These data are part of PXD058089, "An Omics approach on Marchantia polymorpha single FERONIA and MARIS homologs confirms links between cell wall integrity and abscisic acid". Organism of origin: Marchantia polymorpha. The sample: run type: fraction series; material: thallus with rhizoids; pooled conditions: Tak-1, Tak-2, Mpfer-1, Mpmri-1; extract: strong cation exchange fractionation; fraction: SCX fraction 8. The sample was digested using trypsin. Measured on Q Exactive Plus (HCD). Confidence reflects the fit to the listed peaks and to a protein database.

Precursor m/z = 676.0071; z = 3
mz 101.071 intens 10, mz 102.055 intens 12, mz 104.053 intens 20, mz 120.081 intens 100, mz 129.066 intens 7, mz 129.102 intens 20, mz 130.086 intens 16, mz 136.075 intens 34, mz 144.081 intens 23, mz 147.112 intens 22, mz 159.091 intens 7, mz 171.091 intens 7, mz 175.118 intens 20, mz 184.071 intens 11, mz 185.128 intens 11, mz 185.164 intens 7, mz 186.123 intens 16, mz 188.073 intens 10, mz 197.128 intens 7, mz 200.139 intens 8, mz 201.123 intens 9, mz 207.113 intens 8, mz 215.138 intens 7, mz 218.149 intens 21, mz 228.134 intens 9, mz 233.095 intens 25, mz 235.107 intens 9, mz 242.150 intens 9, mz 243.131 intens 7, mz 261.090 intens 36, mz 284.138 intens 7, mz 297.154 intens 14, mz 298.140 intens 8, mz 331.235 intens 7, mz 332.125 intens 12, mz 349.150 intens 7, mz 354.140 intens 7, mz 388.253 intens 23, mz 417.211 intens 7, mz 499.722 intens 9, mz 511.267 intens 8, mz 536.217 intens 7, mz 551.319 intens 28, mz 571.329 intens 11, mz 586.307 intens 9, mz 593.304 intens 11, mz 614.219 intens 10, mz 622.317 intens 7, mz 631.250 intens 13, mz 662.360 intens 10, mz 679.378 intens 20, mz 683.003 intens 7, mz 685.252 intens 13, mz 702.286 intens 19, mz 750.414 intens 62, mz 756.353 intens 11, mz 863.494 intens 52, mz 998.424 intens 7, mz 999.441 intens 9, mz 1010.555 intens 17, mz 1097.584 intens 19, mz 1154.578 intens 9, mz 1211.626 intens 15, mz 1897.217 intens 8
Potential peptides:
  MEAGGNAALNSFLAQYGIAK - 0.99
Modified residues: none
Chemical formula: C89H140N24O28S
Precursor mass error: +0.3 ppm
Matched intensity: 73%
Bond coverage: 15 of 19
Source protein: Arf-GAP domain-containing protein (AXG93_411s1150, A0A176VFM5)
Location: 75-94
Taxon: Marchantia polymorpha
Measured neutral mass: 2024.999 Da
Stretches of unproven order: M1-E2, G4-A7
Annotation:
mz 101.071 intens 10 (Q immonium), mz 102.055 intens 12 (E immonium), mz 104.053 intens 20 (M immonium), mz 120.081 intens 100 (F immonium), mz 129.066 intens 7 (AG internal), mz 129.102 intens 20 (y(1)-18), mz 130.086 intens 16 (y(1)-17), mz 136.075 intens 34 (Y immonium), mz 144.081 intens 23 (unassigned), mz 147.112 intens 22 (y(1)), mz 159.091 intens 7 (unassigned), mz 171.091 intens 7 (unassigned), mz 175.118 intens 20 (unassigned), mz 184.071 intens 11 (unassigned), mz 185.128 intens 11 (AL internal), mz 185.164 intens 7 (unassigned), mz 186.123 intens 16 (unassigned), mz 188.073 intens 10 (unassigned), mz 197.128 intens 7 (unassigned), mz 200.139 intens 8 (y(2)-18), mz 201.123 intens 9 (y(2)-17), mz 207.113 intens 8 (SF-28 internal), mz 215.138 intens 7 (unassigned), mz 218.149 intens 21 (y(2)), mz 228.134 intens 9 (LN internal), mz 233.095 intens 25 (a(2)), mz 235.107 intens 9 (SF internal), mz 242.150 intens 9 (GIA internal), mz 243.131 intens 7 (unassigned), mz 261.090 intens 36 (b(2)), mz 284.138 intens 7 (unassigned), mz 297.154 intens 14 (unassigned), mz 298.140 intens 8 (unassigned), mz 331.235 intens 7 (y(3)), mz 332.125 intens 12 (b(3)), mz 349.150 intens 7 (NSF internal), mz 354.140 intens 7 (unassigned), mz 388.253 intens 23 (y(4)), mz 417.211 intens 7 (unassigned), mz 499.722 intens 9 (unassigned), mz 511.267 intens 8 (unassigned), mz 536.217 intens 7 (unassigned), mz 551.319 intens 28 (y(5)), mz 571.329 intens 11 (unassigned), mz 586.307 intens 9 (unassigned), mz 593.304 intens 11 (unassigned), mz 614.219 intens 10 (b(7)-17), mz 622.317 intens 7 (unassigned), mz 631.250 intens 13 (b(7)), mz 662.360 intens 10 (y(6)-17), mz 679.378 intens 20 (y(6)), mz 683.003 intens 7 (unassigned), mz 685.252 intens 13 (b(8)-17), mz 702.286 intens 19 (b(8)), mz 750.414 intens 62 (y(7)), mz 756.353 intens 11 (unassigned), mz 863.494 intens 52 (y(8)), mz 998.424 intens 7 (b(11)-18), mz 999.441 intens 9 (unassigned), mz 1010.555 intens 17 (y(9)), mz 1097.584 intens 19 (y(10)), mz 1154.578 intens 9 (unassigned), mz 1211.626 intens 15 (y(11)), mz 1897.217 intens 8 (unassigned)